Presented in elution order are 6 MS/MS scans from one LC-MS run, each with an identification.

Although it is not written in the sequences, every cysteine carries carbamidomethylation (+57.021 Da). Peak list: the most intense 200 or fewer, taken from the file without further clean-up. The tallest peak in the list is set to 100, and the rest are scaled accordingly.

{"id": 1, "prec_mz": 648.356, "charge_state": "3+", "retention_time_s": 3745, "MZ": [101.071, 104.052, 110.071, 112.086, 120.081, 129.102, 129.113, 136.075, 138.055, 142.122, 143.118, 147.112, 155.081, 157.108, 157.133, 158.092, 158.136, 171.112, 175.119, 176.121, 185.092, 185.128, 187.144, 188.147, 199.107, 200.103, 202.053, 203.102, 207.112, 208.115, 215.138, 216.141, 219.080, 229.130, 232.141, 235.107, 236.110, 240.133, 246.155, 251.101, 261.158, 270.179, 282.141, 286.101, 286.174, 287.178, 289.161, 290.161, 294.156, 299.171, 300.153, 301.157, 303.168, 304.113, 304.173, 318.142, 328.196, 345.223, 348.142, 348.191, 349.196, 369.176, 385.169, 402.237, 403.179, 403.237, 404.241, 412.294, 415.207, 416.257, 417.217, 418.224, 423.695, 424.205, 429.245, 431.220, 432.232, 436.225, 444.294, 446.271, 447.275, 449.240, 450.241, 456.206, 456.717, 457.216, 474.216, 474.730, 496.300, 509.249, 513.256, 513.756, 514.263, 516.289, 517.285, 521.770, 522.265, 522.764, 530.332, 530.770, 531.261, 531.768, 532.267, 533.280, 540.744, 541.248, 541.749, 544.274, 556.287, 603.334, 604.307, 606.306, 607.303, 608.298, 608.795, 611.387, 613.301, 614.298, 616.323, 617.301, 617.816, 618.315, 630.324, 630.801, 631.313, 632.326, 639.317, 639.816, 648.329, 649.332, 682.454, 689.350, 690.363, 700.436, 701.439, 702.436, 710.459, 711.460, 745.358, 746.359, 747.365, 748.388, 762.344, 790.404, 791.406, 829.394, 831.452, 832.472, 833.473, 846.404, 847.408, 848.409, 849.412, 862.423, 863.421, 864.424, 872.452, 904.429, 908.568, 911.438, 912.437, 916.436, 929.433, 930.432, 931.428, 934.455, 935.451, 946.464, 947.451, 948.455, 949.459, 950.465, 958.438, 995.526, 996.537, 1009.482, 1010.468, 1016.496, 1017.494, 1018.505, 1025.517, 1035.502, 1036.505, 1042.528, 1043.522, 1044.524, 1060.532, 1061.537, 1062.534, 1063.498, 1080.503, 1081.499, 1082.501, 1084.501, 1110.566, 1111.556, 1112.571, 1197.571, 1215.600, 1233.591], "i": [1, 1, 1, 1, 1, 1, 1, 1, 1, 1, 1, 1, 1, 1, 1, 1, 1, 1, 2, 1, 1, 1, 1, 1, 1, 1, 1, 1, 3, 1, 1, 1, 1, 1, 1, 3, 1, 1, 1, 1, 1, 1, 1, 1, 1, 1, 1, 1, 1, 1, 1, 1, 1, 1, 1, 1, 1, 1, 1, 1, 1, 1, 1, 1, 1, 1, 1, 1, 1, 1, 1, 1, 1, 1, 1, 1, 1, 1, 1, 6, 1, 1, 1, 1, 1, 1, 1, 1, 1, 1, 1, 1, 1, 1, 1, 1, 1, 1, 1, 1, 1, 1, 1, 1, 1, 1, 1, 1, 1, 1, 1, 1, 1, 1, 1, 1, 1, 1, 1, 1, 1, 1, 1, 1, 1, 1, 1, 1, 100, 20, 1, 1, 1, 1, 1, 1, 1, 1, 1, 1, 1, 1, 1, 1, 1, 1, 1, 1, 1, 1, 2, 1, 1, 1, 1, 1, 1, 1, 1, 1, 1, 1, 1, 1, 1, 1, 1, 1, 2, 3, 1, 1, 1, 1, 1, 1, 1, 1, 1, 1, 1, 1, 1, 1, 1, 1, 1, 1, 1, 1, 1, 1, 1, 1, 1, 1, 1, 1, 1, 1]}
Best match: KVALAQVPTTSGTGSEAGIR, 0.90
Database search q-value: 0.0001 | Residues the ladder does not order: K1-L4, A5-Q6, P8-T9, S15-E16, G18-I19
Fragment matches: b9-NH3²⁺ at 446.271, y9 at 847.408, y1 at 175.119, y9+i at 848.409, b7 at 710.459, y7 at 689.350, int PTT at 300.153, y11-H2O+i at 1018.505, y11-H2O at 1017.494, y6 at 632.326, b6 at 611.387, b7+i at 711.460, y10 at 934.455, y3-NH3 at 328.196, y1-NH3 at 158.092, y8 at 790.404, y3 at 345.223, y1-H2O at 157.108, y11 at 1035.502, int PTT+i at 301.157, b9 at 908.568, y13²⁺ at 617.301, y11-H2O²⁺ at 509.249, imm. Q at 101.071, y13-H2O²⁺ at 608.298, a7 at 682.454, y9+2i at 849.412, y10+i at 935.451, y13 at 1233.591, y10-H2O at 916.436, imm. R-NH3 at 112.086, imm. R at 129.113, y8+i at 791.406, y13-H2O at 1215.600, b4 at 412.294, y9-H2O²⁺ at 415.207, y1+i at 176.121, y11+i at 1036.505, y4 at 416.257, y13-H2O²⁺+i at 608.795, b10-H2O²⁺ at 496.300, int AQV at 299.171
Probably co-isolated: SFLTTDNVQGGR (2+, m/z 647.82): y2 at 232.141, b2 at 235.107, y3 at 289.161, b3 at 348.191, y4 at 417.217, b4 at 449.240, y5 at 516.289, y7 at 745.358, y8 at 846.404, y9 at 947.451, y10 at 1060.532, b10 at 1063.498

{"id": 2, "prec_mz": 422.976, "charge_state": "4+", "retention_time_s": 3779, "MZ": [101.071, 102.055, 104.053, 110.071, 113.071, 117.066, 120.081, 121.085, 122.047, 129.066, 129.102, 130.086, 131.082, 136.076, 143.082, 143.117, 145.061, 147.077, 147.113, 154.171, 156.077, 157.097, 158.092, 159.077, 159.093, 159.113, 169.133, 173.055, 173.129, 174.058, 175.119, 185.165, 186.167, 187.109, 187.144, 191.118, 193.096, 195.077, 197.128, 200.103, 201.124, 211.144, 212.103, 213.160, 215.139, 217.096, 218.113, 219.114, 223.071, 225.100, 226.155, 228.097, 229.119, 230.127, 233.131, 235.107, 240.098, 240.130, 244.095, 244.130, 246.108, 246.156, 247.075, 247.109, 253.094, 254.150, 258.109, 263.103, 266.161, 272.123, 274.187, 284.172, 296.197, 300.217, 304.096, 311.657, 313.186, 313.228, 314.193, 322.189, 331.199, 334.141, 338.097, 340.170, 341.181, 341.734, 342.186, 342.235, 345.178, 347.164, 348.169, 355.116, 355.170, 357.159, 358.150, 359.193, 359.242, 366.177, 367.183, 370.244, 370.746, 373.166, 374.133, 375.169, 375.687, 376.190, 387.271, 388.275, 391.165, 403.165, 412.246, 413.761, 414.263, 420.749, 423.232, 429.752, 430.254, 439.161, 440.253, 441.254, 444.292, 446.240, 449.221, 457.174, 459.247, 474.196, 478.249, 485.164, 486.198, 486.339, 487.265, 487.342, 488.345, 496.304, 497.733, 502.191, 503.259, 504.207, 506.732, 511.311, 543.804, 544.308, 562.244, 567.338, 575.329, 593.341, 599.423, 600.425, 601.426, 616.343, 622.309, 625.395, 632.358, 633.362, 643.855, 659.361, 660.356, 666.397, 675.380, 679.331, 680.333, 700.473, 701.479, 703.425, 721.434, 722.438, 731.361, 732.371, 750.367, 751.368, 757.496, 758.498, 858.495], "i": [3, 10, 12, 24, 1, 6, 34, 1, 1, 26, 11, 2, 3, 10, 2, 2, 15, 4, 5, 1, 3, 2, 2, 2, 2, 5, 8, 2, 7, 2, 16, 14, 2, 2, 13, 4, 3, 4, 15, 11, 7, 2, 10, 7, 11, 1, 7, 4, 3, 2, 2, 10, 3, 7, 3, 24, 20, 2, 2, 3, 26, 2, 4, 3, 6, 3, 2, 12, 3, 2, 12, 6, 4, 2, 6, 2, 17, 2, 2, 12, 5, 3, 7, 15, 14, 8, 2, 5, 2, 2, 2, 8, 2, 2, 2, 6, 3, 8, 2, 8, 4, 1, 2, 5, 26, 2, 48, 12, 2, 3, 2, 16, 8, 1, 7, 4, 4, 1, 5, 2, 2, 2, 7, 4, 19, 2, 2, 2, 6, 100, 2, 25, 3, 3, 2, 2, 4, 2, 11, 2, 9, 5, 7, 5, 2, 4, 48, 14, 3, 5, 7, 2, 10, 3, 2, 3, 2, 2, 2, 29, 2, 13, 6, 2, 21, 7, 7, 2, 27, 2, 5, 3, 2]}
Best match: MDGVTVIDHPLVQHK, 0.90
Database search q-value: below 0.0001 | Residues the ladder does not order: M1-D2, P10-Q13
Fragment matches: imm. H at 110.071, y6 at 721.434, imm. M at 104.053, y1-H2O at 129.102, y9²⁺ at 543.804, y6+i at 722.438, b3 at 304.096, y2 at 284.172, b5-H2O at 486.198, a4 at 375.169, y1 at 147.113, y9²⁺+i at 544.308, y10²⁺ at 593.341, y7²⁺ at 429.752, y7²⁺+i at 430.254, b2 at 247.075, b4 at 403.165, imm. Q at 101.071, y2-H2O at 266.161, y1-NH3 at 130.086, y7 at 858.495, y8²⁺ at 487.265
Probably co-isolated: SGTLVLVR (2+, m/z 422.77): b2 at 145.061, y1 at 175.119, b3 at 246.108, y2 at 274.187, b4 at 359.193, y3 at 387.271, y4 at 486.339, y5 at 599.423, y6 at 700.473, y7 at 757.496

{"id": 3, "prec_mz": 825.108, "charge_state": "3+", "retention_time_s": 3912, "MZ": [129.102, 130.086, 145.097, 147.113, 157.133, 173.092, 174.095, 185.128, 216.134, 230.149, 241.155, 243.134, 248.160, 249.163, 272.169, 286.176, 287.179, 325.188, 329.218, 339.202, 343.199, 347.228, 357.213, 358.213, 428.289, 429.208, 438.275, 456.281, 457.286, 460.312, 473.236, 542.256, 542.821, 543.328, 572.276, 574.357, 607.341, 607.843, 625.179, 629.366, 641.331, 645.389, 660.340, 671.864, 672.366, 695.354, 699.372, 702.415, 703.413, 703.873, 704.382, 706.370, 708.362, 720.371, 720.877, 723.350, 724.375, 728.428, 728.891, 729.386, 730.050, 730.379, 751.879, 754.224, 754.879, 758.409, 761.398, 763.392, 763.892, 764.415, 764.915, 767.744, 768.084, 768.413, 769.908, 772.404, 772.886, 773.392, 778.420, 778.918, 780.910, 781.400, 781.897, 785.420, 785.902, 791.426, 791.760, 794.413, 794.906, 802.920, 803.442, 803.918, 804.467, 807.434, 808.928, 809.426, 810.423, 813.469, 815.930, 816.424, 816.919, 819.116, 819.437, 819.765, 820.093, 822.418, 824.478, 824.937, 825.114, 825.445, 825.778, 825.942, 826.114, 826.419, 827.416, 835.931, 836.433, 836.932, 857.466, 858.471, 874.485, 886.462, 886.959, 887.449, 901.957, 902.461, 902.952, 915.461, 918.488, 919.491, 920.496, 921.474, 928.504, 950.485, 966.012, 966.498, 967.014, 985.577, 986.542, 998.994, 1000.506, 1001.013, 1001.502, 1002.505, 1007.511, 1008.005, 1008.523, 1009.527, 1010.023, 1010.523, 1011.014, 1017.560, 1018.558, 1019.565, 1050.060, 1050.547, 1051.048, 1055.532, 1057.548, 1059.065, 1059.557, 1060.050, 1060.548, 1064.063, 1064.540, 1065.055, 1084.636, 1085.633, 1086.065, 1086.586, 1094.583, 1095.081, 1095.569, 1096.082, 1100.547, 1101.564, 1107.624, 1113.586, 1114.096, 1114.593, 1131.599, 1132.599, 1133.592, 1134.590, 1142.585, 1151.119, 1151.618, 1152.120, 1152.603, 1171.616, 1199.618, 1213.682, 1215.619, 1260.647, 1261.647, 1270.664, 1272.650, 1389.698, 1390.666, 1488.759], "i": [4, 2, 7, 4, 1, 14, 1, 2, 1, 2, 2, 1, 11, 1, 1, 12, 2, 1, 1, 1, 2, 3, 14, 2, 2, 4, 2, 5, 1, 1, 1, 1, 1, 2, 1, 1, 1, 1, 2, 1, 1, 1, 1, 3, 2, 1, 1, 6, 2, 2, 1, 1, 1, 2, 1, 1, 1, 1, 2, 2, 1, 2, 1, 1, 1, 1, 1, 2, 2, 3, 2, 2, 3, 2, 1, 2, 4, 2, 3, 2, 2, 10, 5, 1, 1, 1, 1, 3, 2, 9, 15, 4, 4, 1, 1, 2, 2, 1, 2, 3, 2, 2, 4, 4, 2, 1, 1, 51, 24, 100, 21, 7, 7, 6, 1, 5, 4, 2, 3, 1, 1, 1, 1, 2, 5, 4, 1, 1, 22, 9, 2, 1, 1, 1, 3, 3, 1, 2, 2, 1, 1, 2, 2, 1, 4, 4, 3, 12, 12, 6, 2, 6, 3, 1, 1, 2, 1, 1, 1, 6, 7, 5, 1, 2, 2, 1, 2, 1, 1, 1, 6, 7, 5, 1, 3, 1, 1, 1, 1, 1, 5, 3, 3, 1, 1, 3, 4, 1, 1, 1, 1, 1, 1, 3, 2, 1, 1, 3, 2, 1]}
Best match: TALAVSKGEKVEENVDTGANLVTK, 0.99
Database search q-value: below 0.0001 | Residues the ladder does not order: none
Fragment matches: parent³⁺ at 825.114, y9 at 918.488, b4 at 357.213, b2 at 173.092, b3 at 286.176, y19²⁺ at 1009.527, y19²⁺+i at 1010.023, y2 at 248.160, y9+i at 919.491, y21²⁺+i at 1095.081, a2 at 145.097, y19²⁺+2i at 1010.523, y21²⁺ at 1094.583, y7 at 702.415, y20²⁺ at 1059.065, y10 at 1017.560, y11 at 1131.599, b5 at 456.281, b16²⁺ at 835.931, y17²⁺ at 901.957, y17²⁺+i at 902.461, y1-H2O at 129.102, parent-NH3³⁺ at 819.437, parent-NH3³⁺+i at 819.765, b16²⁺+i at 836.433, y1 at 147.113, y22²⁺+i at 1151.618, b20²⁺+i at 1008.005, b20²⁺ at 1007.511, b15²⁺ at 778.420, y12 at 1260.647, y10+i at 1018.558, y11+i at 1132.599, b9 at 857.466, y3 at 347.228, y13 at 1389.698, y22³⁺+i at 768.084, y22²⁺ at 1151.119, y18²⁺ at 966.012, b13²⁺ at 671.864, y11+2i at 1133.592, b15²⁺+i at 778.918, b21²⁺ at 1064.063, b14²⁺+i at 729.386, y22³⁺+2i at 768.413, b14²⁺ at 728.891, b11 at 1084.636, y12+i at 1261.647, int AL at 185.128, a5 at 428.289, y20-NH3²⁺ at 1050.547, b13²⁺+i at 672.366, b10 at 985.577, y19-NH3²⁺ at 1001.013, b5-H2O at 438.275, y7-NH3²⁺ at 343.199, b4+i at 358.213, b14-NH3²⁺ at 720.371, y7+i at 703.413, b16²⁺+2i at 836.932, y2-H2O at 230.149, y22³⁺ at 767.744, y21³⁺+i at 730.379, parent-NH3³⁺+2i at 820.093, parent-H2O³⁺ at 819.116, b3+i at 287.179, y9+2i at 920.496, y1-NH3 at 130.086, y15²⁺+i at 809.426, b17²⁺ at 886.462, y2+i at 249.163, b12 at 1213.682, y21-NH3²⁺ at 1086.065, b4-H2O at 339.202, b22²⁺+2i at 1114.593, y3-H2O at 329.218, b12²⁺ at 607.341, b14-NH3²⁺+i at 720.877, y19-H2O²⁺ at 1000.506, b8 at 728.428, b11²⁺ at 542.821, y22²⁺+2i at 1152.120, b22²⁺ at 1113.586, y20-NH3²⁺+i at 1051.048, b17²⁺+i at 886.959, b11+i at 1085.633, y5 at 574.357, y11+3i at 1134.590, y6 at 645.389, b9+i at 858.471, b12²⁺+i at 607.843, y20-H2O²⁺ at 1050.060, b5+i at 457.286, y10+2i at 1019.565, y14 at 1488.759, y4 at 460.312, b15-NH3²⁺ at 769.908, b19²⁺ at 950.485, y23³⁺+i at 791.760, int SK at 216.134, y15²⁺ at 808.928, b20-NH3²⁺ at 998.994, y21³⁺ at 730.050, int AL-CO at 157.133, b22²⁺+i at 1114.096, y13²⁺ at 695.354, b2+i at 174.095, y23³⁺ at 791.426, b21-NH3²⁺ at 1055.532

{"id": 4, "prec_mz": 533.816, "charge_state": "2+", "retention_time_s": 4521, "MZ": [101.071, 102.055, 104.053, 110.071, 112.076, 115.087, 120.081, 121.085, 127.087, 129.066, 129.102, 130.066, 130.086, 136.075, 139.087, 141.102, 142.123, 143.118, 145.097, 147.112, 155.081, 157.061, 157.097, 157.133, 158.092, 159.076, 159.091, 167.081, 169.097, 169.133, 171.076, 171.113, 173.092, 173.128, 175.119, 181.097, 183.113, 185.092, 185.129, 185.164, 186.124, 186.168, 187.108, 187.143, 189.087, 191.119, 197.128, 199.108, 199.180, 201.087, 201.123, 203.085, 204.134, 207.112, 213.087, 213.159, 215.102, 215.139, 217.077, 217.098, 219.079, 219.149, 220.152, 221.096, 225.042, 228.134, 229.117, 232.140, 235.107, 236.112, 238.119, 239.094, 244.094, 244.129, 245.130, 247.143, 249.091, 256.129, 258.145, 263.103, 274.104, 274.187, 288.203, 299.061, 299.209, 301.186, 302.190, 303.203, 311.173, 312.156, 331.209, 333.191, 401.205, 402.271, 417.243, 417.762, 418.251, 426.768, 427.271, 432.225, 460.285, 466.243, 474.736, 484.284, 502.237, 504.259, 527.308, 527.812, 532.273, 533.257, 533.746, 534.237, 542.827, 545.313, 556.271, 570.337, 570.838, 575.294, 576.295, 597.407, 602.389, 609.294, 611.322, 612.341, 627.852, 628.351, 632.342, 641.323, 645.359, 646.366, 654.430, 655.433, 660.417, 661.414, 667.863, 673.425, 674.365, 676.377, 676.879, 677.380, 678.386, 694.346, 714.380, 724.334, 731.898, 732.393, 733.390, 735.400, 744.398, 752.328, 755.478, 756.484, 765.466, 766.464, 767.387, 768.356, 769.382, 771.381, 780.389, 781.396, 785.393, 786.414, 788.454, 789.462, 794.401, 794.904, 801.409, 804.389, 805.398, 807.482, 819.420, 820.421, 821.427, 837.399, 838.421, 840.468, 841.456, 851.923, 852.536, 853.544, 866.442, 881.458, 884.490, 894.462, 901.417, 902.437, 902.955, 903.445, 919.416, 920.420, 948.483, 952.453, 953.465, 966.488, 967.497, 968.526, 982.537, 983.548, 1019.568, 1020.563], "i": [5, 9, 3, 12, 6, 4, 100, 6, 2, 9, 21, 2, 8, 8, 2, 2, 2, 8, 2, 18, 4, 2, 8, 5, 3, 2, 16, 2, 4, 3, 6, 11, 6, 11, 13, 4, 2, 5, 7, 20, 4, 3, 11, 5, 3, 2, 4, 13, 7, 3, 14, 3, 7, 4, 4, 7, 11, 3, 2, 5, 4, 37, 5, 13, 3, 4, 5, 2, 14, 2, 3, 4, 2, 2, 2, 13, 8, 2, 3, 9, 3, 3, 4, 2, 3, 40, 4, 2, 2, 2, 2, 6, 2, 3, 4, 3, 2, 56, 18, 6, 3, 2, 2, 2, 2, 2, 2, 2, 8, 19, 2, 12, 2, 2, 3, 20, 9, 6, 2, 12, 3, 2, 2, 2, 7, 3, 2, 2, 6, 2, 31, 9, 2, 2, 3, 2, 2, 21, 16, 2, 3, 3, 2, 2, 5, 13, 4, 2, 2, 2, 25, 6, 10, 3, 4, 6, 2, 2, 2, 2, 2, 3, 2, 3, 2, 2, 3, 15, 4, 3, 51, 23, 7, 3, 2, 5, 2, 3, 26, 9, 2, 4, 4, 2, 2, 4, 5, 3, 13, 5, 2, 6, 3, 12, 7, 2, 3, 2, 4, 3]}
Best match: VDPTGPLIVR, 0.99
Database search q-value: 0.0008 | Residues the ladder does not order: P6-I8
Fragment matches: y8²⁺ at 426.768, y6 at 654.430, y8 at 852.536, y7 at 755.478, y8²⁺+i at 427.271, y1 at 175.119, y5 at 597.407, a2 at 187.108, b2 at 215.102, y8+i at 853.544, y6+i at 655.433, y7+i at 756.484, y8-H2O²⁺ at 417.762, y1-NH3 at 158.092, y2 at 274.187, y5²⁺ at 299.209, b3 at 312.156, y9²⁺ at 484.284, y8-NH3²⁺ at 418.251
Probably co-isolated: VFSSIDELR (2+, m/z 533.28): b2 at 247.143, y2 at 288.203, y3 at 417.243, y4 at 532.273, y5 at 645.359, y6 at 732.393, y7 at 819.420, y8 at 966.488

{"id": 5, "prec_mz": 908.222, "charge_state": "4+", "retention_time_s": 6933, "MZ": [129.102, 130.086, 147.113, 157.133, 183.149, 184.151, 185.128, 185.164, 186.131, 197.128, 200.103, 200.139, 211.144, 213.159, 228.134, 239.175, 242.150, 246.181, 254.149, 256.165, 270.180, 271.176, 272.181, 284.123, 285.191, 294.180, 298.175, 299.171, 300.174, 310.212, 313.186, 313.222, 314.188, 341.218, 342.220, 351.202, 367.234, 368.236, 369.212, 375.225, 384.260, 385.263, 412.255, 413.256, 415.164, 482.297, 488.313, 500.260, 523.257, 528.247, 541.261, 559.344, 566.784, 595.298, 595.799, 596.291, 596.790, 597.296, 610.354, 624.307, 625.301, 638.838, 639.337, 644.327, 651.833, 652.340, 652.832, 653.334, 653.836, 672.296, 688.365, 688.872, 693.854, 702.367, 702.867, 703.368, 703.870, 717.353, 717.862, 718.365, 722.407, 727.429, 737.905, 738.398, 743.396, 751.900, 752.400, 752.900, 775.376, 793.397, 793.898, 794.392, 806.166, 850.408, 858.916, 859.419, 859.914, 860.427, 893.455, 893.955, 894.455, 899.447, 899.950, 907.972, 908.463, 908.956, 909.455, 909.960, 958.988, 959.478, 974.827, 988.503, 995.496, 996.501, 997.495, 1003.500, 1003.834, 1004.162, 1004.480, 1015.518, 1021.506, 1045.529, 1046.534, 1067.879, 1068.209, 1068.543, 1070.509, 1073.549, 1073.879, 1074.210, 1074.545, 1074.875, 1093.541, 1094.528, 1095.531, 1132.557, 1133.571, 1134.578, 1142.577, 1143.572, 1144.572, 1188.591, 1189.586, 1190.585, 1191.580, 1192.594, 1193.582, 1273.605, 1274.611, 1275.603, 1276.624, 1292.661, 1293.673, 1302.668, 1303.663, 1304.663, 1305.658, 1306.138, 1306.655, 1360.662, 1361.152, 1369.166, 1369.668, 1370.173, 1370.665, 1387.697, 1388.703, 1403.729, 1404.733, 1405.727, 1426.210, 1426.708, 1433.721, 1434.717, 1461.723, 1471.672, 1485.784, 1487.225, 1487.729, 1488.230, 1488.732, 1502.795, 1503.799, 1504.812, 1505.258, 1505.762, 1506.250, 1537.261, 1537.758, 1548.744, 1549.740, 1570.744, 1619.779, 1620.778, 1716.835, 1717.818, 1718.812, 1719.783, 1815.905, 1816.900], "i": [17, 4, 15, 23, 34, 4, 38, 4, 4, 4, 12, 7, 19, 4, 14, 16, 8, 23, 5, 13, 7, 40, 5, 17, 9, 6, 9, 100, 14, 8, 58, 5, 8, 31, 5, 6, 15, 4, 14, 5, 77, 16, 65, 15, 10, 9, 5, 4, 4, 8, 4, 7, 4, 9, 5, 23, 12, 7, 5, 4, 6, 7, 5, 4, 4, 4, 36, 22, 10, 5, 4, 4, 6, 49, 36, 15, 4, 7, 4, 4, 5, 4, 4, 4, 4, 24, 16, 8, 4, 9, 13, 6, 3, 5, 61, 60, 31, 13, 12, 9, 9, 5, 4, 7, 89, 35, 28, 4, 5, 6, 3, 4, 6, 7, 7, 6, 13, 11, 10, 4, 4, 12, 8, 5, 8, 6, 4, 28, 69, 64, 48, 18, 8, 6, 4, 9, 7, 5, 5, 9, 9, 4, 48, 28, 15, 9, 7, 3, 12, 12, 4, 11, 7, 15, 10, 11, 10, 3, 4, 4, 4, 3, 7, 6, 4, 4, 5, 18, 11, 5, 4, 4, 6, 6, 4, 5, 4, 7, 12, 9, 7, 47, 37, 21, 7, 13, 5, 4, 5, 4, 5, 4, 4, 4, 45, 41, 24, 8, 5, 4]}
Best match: IAAGVPISAIQNNTHDIVVPADMLGSGEHYALEVK, 0.99
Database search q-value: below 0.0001 | Residues the ladder does not order: I1-A2, P6-I7, S8-I10, Q11-V18, E28-H29
Fragment matches: int AAGV at 299.171, a5 at 384.260, y30³⁺+i at 1073.879, b5 at 412.255, y30³⁺+2i at 1074.210, y16²⁺ at 858.916, y16²⁺+i at 859.419, b4 at 313.186, y30³⁺+3i at 1074.545, y11 at 1189.586, y16 at 1716.835, y5-H2O²⁺ at 271.176, b2 at 185.128, y16²⁺+2i at 859.914, y30³⁺ at 1073.549, y11+i at 1190.585, y2 at 246.181, a2 at 157.133, int PAD at 284.123, y1-H2O at 129.102, a5+i at 385.263, y1 at 147.113, y11+2i at 1191.580, int GVPI at 367.234, y12 at 1302.668, b5+i at 413.256, int PISA at 369.212, int AGV at 228.134, int AAGV+i at 300.174, y28³⁺+i at 1003.834, b3 at 256.165, b16-NH3²⁺+i at 793.898, int AAG at 200.103, y9 at 1045.529, y28³⁺+2i at 1004.162, y12+2i at 1304.663, int PADM at 415.164, y12+i at 1303.663, y12+3i at 1305.658, y10 at 1132.557, a4 at 285.191, int PIS at 298.175, y11+3i at 1192.594, b16-NH3²⁺ at 793.397, y11²⁺ at 595.298, int PISAI at 482.297, int VPI at 310.212, int PADML at 528.247, y9+i at 1046.534, b4+i at 314.188, y25²⁺+i at 1369.668, y13²⁺ at 717.353, y5 at 559.344, b16-NH3²⁺+2i at 794.392, y28³⁺ at 1003.500, y13 at 1433.721, y25²⁺+2i at 1370.173, y13+i at 1434.717, y3 at 375.225, y11²⁺+i at 595.799, y4 at 488.313, y16-NH3²⁺ at 850.408, int GVP at 254.149, y6 at 722.407, y14+i at 1549.740, int PISAIQ at 610.354, y17 at 1815.905, y17-H2O²⁺ at 899.447, y14 at 1548.744, y1-NH3 at 130.086, y10²⁺ at 566.784, y17+i at 1816.900, y17-H2O²⁺+i at 899.950, y12²⁺+i at 652.340, y25-NH3²⁺ at 1360.662, y25²⁺+3i at 1370.665, y12²⁺ at 651.833, int GVPI+i at 368.236, b2+i at 186.131, y8 at 988.503, y15+i at 1620.778, y15 at 1619.779, y25²⁺ at 1369.166
Probably co-isolated: NDPTLMFTNAGMVQFK (2+, m/z 907.43): y2 at 294.180, b5 at 541.261, y8 at 894.455, y9 at 995.496, y11 at 1273.605, y13 at 1487.729

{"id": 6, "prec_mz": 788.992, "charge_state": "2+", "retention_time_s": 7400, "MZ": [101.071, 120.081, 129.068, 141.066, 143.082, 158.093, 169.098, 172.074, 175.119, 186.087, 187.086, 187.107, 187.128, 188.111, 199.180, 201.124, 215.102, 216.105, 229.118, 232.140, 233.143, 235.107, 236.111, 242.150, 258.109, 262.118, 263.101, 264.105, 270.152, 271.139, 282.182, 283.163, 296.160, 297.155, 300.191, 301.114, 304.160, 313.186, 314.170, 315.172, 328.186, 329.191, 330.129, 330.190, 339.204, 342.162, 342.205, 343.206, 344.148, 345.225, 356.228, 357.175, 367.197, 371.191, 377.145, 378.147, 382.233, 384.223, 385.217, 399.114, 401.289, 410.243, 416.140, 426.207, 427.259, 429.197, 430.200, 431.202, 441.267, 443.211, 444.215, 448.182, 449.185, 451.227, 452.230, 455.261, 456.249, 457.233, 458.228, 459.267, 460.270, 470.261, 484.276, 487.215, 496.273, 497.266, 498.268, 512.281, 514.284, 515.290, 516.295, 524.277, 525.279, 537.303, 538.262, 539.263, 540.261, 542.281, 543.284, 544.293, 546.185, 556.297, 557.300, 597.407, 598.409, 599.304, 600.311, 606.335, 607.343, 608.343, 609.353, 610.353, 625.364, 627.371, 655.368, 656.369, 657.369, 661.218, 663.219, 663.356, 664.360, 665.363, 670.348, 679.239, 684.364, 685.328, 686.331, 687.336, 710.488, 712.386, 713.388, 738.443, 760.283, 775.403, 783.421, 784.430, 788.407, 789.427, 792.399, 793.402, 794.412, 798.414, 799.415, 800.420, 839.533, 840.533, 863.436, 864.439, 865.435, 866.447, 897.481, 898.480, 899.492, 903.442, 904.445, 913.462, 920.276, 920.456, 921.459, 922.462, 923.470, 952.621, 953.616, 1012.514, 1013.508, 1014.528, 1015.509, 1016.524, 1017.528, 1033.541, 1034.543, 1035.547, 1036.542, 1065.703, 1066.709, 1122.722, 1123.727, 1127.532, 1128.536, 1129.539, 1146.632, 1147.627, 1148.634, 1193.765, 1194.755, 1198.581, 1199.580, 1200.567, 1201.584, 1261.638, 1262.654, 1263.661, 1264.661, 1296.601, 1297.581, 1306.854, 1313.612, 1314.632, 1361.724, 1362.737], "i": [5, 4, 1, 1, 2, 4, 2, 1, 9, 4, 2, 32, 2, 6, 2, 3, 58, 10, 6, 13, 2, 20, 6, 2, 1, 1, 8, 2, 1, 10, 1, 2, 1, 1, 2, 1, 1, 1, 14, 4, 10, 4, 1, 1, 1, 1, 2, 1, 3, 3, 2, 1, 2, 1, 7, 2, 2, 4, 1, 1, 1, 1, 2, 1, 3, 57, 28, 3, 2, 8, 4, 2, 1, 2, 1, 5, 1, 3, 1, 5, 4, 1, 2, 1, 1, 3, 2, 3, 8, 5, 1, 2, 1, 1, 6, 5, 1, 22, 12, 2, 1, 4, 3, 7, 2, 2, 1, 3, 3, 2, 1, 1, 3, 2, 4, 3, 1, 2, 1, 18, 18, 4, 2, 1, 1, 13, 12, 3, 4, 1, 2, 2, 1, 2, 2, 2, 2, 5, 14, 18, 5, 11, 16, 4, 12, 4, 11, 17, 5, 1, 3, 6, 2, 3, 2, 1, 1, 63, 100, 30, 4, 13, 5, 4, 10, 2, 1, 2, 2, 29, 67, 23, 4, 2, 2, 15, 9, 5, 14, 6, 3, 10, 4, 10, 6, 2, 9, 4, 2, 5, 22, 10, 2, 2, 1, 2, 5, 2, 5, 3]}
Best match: AAQLAGLIEIPVIIR, 0.90
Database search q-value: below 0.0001 | Residues the ladder does not order: P11-V12
Fragment matches: y10 at 1122.722, y8 at 952.621, y7 at 839.533, b3 at 271.139, y11 at 1193.765, y1 at 175.119, y10+i at 1123.727, y5 at 597.407, imm. Q at 101.071, b5 at 455.261, y8+i at 953.616, y6 at 710.488, b4 at 384.223, y7+i at 840.533, y1-NH3 at 158.093, b7 at 625.364, b6 at 512.281, y12 at 1306.854, y9 at 1065.703, b2 at 143.082, y5+i at 598.409, b4-NH3 at 367.197, b8 at 738.443, a4 at 356.228, y9+i at 1066.709, y3 at 401.289
Probably co-isolated: DVVDILGAEGFNIGR (2+, m/z 787.91): b2 at 215.102, y2 at 232.140, b3 at 314.170, y3 at 345.225, b4 at 429.197, y4 at 459.267, b5 at 542.281, y5 at 606.335, b6 at 655.368, y6 at 663.356, b7 at 712.386, b8 at 783.421, y7 at 792.399, y8 at 863.436, y9 at 920.456, y10 at 1033.541, y11 at 1146.632

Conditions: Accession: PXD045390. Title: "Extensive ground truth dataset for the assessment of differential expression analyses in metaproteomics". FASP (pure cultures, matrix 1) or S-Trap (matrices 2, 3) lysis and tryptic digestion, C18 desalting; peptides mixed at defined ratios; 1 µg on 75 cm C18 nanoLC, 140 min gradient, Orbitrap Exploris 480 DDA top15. Proteolysis was carried out with trypsin. Instrument and fragmentation method: Orbitrap Exploris 480, HCD.